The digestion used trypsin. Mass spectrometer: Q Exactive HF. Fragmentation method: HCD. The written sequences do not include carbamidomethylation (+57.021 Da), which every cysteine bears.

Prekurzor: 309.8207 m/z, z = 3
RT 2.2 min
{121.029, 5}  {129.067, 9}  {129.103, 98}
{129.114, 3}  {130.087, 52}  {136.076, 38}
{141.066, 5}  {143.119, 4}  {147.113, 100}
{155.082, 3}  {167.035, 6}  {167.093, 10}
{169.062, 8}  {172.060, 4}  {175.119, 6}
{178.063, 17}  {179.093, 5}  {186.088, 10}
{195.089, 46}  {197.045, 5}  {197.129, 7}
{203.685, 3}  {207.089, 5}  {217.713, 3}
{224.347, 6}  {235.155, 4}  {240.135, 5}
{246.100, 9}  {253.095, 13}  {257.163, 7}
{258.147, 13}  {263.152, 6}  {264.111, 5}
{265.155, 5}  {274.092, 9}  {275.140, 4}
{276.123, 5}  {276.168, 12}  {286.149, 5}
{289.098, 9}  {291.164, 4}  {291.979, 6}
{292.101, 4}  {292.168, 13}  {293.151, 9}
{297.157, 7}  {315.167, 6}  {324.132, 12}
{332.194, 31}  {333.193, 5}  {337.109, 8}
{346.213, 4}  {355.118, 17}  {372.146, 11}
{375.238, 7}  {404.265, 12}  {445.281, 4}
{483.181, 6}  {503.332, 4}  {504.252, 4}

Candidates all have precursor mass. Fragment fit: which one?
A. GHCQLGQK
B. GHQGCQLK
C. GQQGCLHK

Selected: A, GHCQLGQK.

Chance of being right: 99%
Peak assignments: 147.11 y1, 332.19 y3, 445.28 y4, 195.09 b2, 355.12 b3, 178.06 b3++, 483.18 b4, 129.10 y1-H2O, 130.09 y1-NH3, 257.16 y2-H2O, 258.15 y2-NH3, 315.17 y3-NH3, 337.11 b3-H2O, 167.09 a2, 186.09 internal-GQ, 289.10 internal-CQ